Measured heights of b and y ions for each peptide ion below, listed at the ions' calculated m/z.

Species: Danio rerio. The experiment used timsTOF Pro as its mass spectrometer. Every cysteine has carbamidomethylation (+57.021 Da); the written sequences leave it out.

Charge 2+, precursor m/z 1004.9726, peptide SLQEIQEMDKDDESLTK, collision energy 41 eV
> 1561.669 (Intensität 18) = b13
> 1317.599 (Intensität 24) = b11
> 1310.578 (Intensität 43) = y11
> 1050.495 (Intensität 71) = y9
> 935.468 (Intensität 84) = y8
> 828.410 (Intensität 84) = b7
> 807.373 (Intensität 39) = y7
> 699.367 (Intensität 20) = b6
> 692.346 (Intensität 49) = y6
> 577.319 (Intensität 45) = y5
> 571.309 (Intensität 75) = b5
> 458.225 (Intensität 69) = b4
> 448.277 (Intensität 100) = y4
> 361.245 (Intensität 24) = y3
> 329.182 (Intensität 18) = b3

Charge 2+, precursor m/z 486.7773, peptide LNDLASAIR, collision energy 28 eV
> 859.463 (Intensität 12) = y8
> 745.420 (Intensität 22) = y7
> 630.393 (Intensität 11) = y6
> 614.314 (Intensität 1) = b6
> 527.282 (Intensität 2) = b5
> 517.309 (Intensität 100) = y5
> 456.245 (Intensität 4) = b4
> 446.272 (Intensität 23) = y4
> 359.240 (Intensität 5) = y3
> 343.161 (Intensität 15) = b3
> 288.203 (Intensität 4) = y2
> 228.134 (Intensität 7) = b2

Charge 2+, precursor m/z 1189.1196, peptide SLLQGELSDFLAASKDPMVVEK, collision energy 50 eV
> 1636.825 (Intensität 27) = y15
> 1287.698 (Intensität 80) = y12
> 1203.626 (Intensität 94) = b11
> 1174.614 (Intensität 31) = y11
> 1103.577 (Intensität 46) = y10
> 1090.542 (Intensität 13) = b10
> 1032.539 (Intensität 13) = y9
> 945.507 (Intensität 17) = y8
> 943.473 (Intensität 56) = b9
> 828.446 (Intensität 56) = b8
> 817.412 (Intensität 20) = y7
> 741.414 (Intensität 47) = b7
> 702.385 (Intensität 100) = y6
> 628.330 (Intensität 29) = b6
> 605.333 (Intensität 16) = y5
> 474.292 (Intensität 53) = y4
> 442.266 (Intensität 33) = b4
> 375.224 (Intensität 30) = y3
> 314.207 (Intensität 13) = b3
> 276.155 (Intensität 71) = y2

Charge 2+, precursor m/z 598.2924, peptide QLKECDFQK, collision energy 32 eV
> 1049.472 (Intensität 11) = b8
> 954.435 (Intensität 15) = y7
> 921.413 (Intensität 11) = b7
> 826.340 (Intensität 47) = y6
> 774.345 (Intensität 30) = b6
> 697.297 (Intensität 51) = y5
> 659.318 (Intensität 37) = b5
> 537.267 (Intensität 56) = y4
> 499.287 (Intensität 19) = b4
> 422.240 (Intensität 100) = y3
> 370.245 (Intensität 27) = b3
> 275.171 (Intensität 27) = y2

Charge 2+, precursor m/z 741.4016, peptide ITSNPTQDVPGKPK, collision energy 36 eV
> 1267.664 (Intensität 20) = y12
> 1238.638 (Intensität 9) = b12
> 1066.589 (Intensität 20) = y10
> 1053.521 (Intensität 26) = b10
> 969.536 (Intensität 24) = y9
> 956.468 (Intensität 19) = b9
> 868.489 (Intensität 14) = y8
> 857.400 (Intensität 15) = b8
> 742.373 (Intensität 8) = b7
> 740.430 (Intensität 14) = y7
> 625.403 (Intensität 20) = y6
> 614.314 (Intensität 14) = b6
> 526.335 (Intensität 100) = y5
> 513.267 (Intensität 34) = b5
> 429.282 (Intensität 37) = y4
> 416.214 (Intensität 16) = b4
> 372.261 (Intensität 34) = y3
> 244.166 (Intensität 21) = y2

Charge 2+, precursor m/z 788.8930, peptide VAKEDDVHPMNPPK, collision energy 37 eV
> 1034.509 (Intensität 30) = y9
> 894.432 (Intensität 14) = b8
> 757.373 (Intensität 32) = b7
> 683.354 (Intensität 50) = y6
> 658.304 (Intensität 42) = b6
> 543.277 (Intensität 32) = b5
> 455.261 (Intensität 80) = y4
> 428.250 (Intensität 86) = b4
> 341.218 (Intensität 100) = y3

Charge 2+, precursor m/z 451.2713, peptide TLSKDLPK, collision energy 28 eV
> 800.488 (Intensität 8) = y7
> 755.430 (Intensität 13) = b7
> 687.404 (Intensität 100) = y6
> 658.377 (Intensität 31) = b6
> 600.372 (Intensität 71) = y5
> 545.293 (Intensität 31) = b5
> 472.277 (Intensität 29) = y4
> 430.266 (Intensität 30) = b4
> 357.250 (Intensität 52) = y3
> 302.171 (Intensität 15) = b3
> 244.166 (Intensität 56) = y2

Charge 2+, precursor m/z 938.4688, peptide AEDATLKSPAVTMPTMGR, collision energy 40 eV
> 1184.616 (Intensität 54) = b12
> 1147.560 (Intensität 62) = y11
> 1060.528 (Intensität 100) = y10
> 984.500 (Intensität 16) = b10
> 816.410 (Intensität 18) = b8
> 793.370 (Intensität 46) = y7
> 729.378 (Intensität 62) = b7
> 692.322 (Intensität 70) = y6
> 601.283 (Intensität 62) = b6
> 561.281 (Intensität 70) = y5
> 488.199 (Intensität 16) = b5
> 387.151 (Intensität 20) = b4
> 316.114 (Intensität 91) = b3

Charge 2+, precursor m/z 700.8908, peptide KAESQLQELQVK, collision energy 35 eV
> 1272.679 (Intensität 18) = y11
> 1201.642 (Intensität 32) = y10
> 1155.600 (Intensität 37) = b10
> 1072.600 (Intensität 19) = y9
> 1027.542 (Intensität 26) = b9
> 985.568 (Intensität 11) = y8
> 914.458 (Intensität 51) = b8
> 857.509 (Intensität 29) = y7
> 785.415 (Intensität 100) = b7
> 744.425 (Intensität 39) = y6
> 657.357 (Intensität 29) = b6
> 616.366 (Intensität 49) = y5
> 544.273 (Intensität 25) = b5
> 487.324 (Intensität 78) = y4
> 416.214 (Intensität 42) = b4
> 374.240 (Intensität 30) = y3
> 329.182 (Intensität 97) = b3
> 246.181 (Intensität 47) = y2

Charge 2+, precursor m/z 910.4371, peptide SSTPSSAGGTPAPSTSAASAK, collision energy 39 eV
> 1202.601 (Intensität 100) = y14
> 1088.558 (Intensität 45) = y12
> 1001.453 (Intensität 34) = b12
> 987.511 (Intensität 29) = y11
> 833.364 (Intensität 45) = b10
> 819.421 (Intensität 52) = y9
> 732.316 (Intensität 51) = b9
> 675.294 (Intensität 25) = b8
> 635.336 (Intensität 24) = y7
> 618.273 (Intensität 36) = b7
> 547.236 (Intensität 36) = b6
> 534.288 (Intensität 16) = y6
> 447.256 (Intensität 22) = y5
> 376.219 (Intensität 36) = y4
> 373.172 (Intensität 62) = b4

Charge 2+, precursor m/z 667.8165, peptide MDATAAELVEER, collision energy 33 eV
> 1203.585 (Intensität 36) = y11
> 1088.558 (Intensität 14) = y10
> 1017.521 (Intensität 12) = y9
> 916.473 (Intensität 58) = y8
> 902.429 (Intensität 12) = b9
> 845.436 (Intensität 36) = y7
> 803.360 (Intensität 14) = b8
> 774.399 (Intensität 66) = y6
> 645.357 (Intensität 61) = y5
> 561.234 (Intensität 67) = b6
> 532.273 (Intensität 59) = y4
> 490.197 (Intensität 47) = b5
> 433.204 (Intensität 45) = y3
> 419.159 (Intensität 47) = b4
> 318.112 (Intensität 100) = b3
> 304.162 (Intensität 67) = y2
> 247.075 (Intensität 55) = b2

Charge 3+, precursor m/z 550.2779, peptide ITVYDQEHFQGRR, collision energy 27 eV
> 1261.585 (Intensität 22) = b10
> 1172.556 (Intensität 11) = y9
> 1057.529 (Intensität 11) = y8
> 800.427 (Intensität 18) = y6
> 768.371 (Intensität 10) = y12++
> 717.847 (Intensität 18) = y11++
> 668.313 (Intensität 32) = y10++
> 659.807 (Intensität 23) = b11++
> 592.298 (Intensität 5) = b5
> 586.781 (Intensität 18) = y9++
> 529.268 (Intensität 100) = y8++
> 516.300 (Intensität 24) = y4
> 465.239 (Intensität 45) = y7++
> 400.717 (Intensität 43) = y6++

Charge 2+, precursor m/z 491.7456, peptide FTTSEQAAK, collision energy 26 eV
> 836.378 (Intensität 4) = b8
> 835.416 (Intensität 26) = y8
> 765.341 (Intensität 11) = b7
> 734.368 (Intensität 100) = y7
> 633.320 (Intensität 80) = y6
> 546.288 (Intensität 35) = y5
> 417.246 (Intensität 30) = y4
> 350.171 (Intensität 8) = b3
> 289.187 (Intensität 25) = y3
> 249.123 (Intensität 22) = b2

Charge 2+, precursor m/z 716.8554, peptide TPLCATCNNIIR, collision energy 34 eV
> 1234.603 (Intensität 32) = y10
> 1145.508 (Intensität 33) = b10
> 1121.519 (Intensität 58) = y9
> 961.488 (Intensität 100) = y8
> 890.451 (Intensität 75) = y7
> 804.338 (Intensität 17) = b7
> 789.404 (Intensität 62) = y6
> 644.307 (Intensität 67) = b6
> 629.373 (Intensität 72) = y5
> 543.260 (Intensität 70) = b5
> 515.330 (Intensität 22) = y4
> 472.222 (Intensität 50) = b4
> 401.287 (Intensität 30) = y3
> 312.192 (Intensität 70) = b3
> 288.203 (Intensität 47) = y2